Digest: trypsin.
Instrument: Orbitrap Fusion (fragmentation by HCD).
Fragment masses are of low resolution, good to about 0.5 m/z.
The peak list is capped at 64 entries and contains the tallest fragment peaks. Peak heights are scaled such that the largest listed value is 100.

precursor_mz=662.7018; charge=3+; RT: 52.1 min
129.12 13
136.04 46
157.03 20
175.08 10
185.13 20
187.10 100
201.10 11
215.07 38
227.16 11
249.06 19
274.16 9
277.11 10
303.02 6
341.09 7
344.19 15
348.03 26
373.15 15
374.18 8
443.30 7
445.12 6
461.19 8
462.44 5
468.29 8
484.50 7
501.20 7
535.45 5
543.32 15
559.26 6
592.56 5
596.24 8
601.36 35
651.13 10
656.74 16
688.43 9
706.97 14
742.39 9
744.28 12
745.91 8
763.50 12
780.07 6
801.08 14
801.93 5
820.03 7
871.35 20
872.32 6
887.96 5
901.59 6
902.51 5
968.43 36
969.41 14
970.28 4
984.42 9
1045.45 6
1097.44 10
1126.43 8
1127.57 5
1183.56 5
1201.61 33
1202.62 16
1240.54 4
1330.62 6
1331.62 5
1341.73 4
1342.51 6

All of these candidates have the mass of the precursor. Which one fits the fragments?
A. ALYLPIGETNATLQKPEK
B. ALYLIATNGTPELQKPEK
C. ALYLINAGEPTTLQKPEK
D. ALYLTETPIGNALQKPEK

Answer: B

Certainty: 0.99
Annotated peaks:
mz,ion
187.10,y3^2
136.04,Imm-Y
968.43,y8
601.36,y16^3
348.03,b3
157.03,a2
185.13,b2
871.35,y7
656.74,prec-H2O^3
373.15,y3
706.97,y13^2
969.41,y8 iso1
763.50,y14^2
1097.44,b11-H2O
742.39,y6
1126.43,y10
461.19,b4
501.20,y4
443.30,b4-H2O
820.03,y15^2
901.59,y16^2
872.32,y7 iso1
535.45,y9^2
1127.57,y10 iso1
1240.54,y11
1341.73,y12